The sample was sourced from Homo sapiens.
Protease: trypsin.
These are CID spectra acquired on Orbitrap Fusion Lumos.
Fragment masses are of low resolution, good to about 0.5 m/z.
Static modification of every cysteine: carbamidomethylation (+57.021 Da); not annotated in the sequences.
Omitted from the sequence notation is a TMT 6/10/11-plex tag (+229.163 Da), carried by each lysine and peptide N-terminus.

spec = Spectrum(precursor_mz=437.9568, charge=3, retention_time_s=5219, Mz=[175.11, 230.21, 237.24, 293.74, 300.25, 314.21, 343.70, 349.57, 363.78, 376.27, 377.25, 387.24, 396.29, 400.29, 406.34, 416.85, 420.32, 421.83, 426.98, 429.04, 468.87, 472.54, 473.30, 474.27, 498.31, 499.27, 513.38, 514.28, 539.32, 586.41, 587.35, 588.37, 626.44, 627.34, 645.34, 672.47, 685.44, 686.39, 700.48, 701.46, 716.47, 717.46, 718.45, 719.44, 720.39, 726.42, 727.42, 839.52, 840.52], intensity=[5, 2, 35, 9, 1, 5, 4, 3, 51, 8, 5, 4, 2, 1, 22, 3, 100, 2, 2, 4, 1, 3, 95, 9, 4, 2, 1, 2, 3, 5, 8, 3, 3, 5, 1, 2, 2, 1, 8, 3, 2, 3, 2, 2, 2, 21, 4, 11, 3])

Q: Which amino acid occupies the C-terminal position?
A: That is lysine (K).

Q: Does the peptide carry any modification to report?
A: Nope.

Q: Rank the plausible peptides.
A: HFLVIPK (confident, 98%)

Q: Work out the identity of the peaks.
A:
ion	m/z
y2^2	237.24
y3^2	293.74
b3^2	314.21
b4^2	363.78
y1	376.27
b5^2	420.32
y2	473.30
y2 isotope	474.27
y3	586.41
b3	627.34
y4	685.44
y4 isotope	686.39
b4	726.42
b4 isotope	727.42
b5	839.52
b5 isotope	840.52

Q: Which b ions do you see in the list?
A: b3, b4 and b5.

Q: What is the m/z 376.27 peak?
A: mz=376.27; ion=y1; description=the last residue (K), charge 1+